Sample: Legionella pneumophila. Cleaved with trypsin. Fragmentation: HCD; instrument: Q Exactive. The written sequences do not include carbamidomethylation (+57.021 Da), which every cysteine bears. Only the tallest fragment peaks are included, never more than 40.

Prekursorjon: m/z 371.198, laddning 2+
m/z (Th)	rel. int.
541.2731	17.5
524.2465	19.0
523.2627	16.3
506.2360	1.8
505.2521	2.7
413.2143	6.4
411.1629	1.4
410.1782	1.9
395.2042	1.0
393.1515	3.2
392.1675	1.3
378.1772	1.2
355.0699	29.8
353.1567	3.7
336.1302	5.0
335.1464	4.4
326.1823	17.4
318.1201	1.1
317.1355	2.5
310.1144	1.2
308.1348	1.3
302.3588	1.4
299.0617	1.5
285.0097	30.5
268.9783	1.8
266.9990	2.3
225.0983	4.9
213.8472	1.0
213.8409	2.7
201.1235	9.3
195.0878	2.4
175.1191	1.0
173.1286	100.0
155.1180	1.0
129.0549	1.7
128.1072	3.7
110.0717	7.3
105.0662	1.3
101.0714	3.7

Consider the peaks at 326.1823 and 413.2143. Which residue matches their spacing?
Gap: 87.0320 | Match: serine (S) | Residue mass: 87.0320

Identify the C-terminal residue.
Leucine or isoleucine (L/I)

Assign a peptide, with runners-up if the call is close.
SIQSHGL
Estimated confidence: 90%

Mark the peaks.
ion	m/z
imm. Q	101.0714
imm. H	110.0717
a2	173.1286
HG internal	195.0878
b2	201.1235
SH internal	225.0983
y3	326.1823
QSH-H2O internal	335.1464
QSH internal	353.1567
y4-H2O	395.2042
QSHG internal	410.1782
y4	413.2143
y5-H2O	523.2627
y5-NH3	524.2465
y5	541.2731

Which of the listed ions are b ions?
b2.